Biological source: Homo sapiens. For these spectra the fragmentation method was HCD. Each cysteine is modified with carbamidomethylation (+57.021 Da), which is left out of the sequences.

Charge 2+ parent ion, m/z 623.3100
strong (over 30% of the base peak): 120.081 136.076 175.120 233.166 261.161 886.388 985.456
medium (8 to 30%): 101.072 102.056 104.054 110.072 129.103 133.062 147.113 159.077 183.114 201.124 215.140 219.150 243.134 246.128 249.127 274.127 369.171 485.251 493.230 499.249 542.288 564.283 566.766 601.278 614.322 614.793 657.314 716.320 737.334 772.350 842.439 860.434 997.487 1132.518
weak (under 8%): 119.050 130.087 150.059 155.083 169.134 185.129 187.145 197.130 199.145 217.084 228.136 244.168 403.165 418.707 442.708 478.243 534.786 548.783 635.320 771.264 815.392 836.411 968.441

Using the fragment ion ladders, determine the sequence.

With a charge of 2+, the precursor at m/z 623.3100 amounts to 1244.605 Da as a neutral molecule.

Reading the y ions from the C-terminus, with water plus a proton (19.018) as the start:
y1 150.059: +131.041 = M
y2 249.127: +99.068 = V
y4 542.288: +293.161 = tentatively H + R, order unknown
y5 657.314: +115.026 = D
y6 772.350: +115.036 = D
y7 886.388: +114.038 = N
y8 985.456: +99.068 = V
y9 1132.518: +147.062 = F
Subtracting the last y ion from MH+: 113.09 = L/I

The b ladder begins at 1.007 (a proton) and is read from the N-terminus:
b2 261.161: +260.154 = tentatively F + L/I, order unknown
b(n) 860.434: +599.273 = a stretch that the mass alone does not identify
b(n) 997.487: +137.053 = H
Interval from the last b ion to the full peptide (MH+ less H2O): 230.12 = tentatively M + V, order unknown

From b 860.434, y 542.288 and the neutral mass: 156.10 = R

The peptide in the match is IFVNDDRHVM, at 1244.597 Da by calculation. Note that the steps do not separate L from I.

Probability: 0.99
Annotated peaks: a2 (233.166), F immonium (120.081), b2 (261.161), y8 (985.456), y7 (886.388), b8^2 (499.249), y9^2 (566.766), H immonium (110.072), y5 (657.314), y8^2 (493.230), b8 (997.487), M immonium (104.054), y4 (542.288), y2 (249.127), y6 (772.350), y9 (1132.518), b7 (860.434), prec-17^2 (614.793), b9^2 (548.783), y1 (150.059)